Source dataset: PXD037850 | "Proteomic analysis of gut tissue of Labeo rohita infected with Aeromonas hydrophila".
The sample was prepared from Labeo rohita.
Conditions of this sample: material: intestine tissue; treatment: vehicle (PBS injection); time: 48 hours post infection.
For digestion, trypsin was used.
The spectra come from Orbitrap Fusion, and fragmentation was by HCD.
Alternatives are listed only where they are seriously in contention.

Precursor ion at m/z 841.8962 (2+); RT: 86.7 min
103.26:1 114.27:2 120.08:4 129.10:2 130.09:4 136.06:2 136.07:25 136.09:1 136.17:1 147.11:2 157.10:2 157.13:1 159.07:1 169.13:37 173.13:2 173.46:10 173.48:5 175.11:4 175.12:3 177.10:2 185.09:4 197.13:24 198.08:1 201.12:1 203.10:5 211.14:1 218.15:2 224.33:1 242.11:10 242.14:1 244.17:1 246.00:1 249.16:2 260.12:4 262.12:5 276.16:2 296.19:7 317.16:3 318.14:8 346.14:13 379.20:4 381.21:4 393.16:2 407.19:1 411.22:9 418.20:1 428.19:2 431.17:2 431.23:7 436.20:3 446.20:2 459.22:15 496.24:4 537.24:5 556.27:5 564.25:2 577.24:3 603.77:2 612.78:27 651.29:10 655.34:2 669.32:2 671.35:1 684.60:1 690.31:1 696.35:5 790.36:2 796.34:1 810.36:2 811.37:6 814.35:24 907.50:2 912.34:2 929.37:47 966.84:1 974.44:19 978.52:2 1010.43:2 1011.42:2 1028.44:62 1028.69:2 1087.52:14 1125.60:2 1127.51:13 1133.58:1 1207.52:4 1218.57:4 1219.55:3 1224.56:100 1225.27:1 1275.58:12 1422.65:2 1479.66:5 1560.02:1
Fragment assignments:
  175.12 y1 +R
  276.16 y2 +T
  537.24 y4 +TC(cam)
  651.29 y5 +N
  814.35 y6 +Y
  929.37 y7 +D
  1028.44 y8 +V
  1127.51 y9 +V
  564.25 y9++
  1224.56 y10 +P
  612.78 y10++
  669.32 y11++ +L
  346.14 b3 +(pyro)-QAY
  459.22 b4 +L
  556.27 b5 +P
  655.34 b6 +V
  796.34 y6-H2O
  912.34 y7-NH3
  1010.43 y8-H2O
  1011.42 y8-NH3
  1207.52 y10-NH3
  603.77 y10-H2O++
  318.14 a3
  431.23 a4
  169.13 PV-CO internal
  197.13 PV internal
  211.14 LP internal
  296.19 PVV internal
  411.22 PVVD internal
  136.07 imm. Y
Best candidate: (pyro)-QAYLPVVDYNTC(cam)TR [0.99]
Elemental formula: C74H111N19O24S; Precursor mass error: +0.5 ppm; Share of listed intensity explained: 69%; Bond coverage: 10 of 13; Protein: pancreatic elastase (ROHU_002227, A0A498NIE7); Location: 176-189; Species: Labeo rohita; Stretches of unproven order: Q1-Y3, T11-C12
Likely also present: TTGFGMIYDSLDYAK, charge 2, m/z 841.39; its peaks: y1 147.11, b2 203.10, y2 218.15, b3 260.12, y3 381.21, b4 407.19, y4 496.24, y6 696.35, y8 974.44, y9 1087.52, y10 1218.57, y11 1275.58, y12 1422.65